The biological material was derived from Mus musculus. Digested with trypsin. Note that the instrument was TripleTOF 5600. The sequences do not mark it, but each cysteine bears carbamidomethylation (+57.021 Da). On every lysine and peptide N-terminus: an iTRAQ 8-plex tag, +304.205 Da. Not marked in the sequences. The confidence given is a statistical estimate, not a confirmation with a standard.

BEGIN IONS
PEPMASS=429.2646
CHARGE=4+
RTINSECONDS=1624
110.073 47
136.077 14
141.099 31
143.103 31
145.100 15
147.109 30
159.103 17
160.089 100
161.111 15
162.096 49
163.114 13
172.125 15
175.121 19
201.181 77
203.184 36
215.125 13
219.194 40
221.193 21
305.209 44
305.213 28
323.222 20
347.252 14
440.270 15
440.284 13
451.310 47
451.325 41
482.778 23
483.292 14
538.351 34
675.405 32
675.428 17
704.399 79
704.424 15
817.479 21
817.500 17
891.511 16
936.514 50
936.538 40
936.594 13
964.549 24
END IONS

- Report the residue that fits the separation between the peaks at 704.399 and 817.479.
  Gap 113.080: leucine or isoleucine (L/I), residue mass 113.084.

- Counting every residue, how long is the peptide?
  It contains 9 residues.

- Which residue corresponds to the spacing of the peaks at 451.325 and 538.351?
  A gap of 87.026 fits serine (S), residue mass 87.032.

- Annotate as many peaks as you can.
    704.40 b3+
  451.33 y1+
  538.35 y2+
  305.21 cleaved tag
  964.55 b5+
  482.78 b5++
  817.48 b4+
  440.28 y5-H2O++

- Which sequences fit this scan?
  RQDLFIVSK - very strong, 99%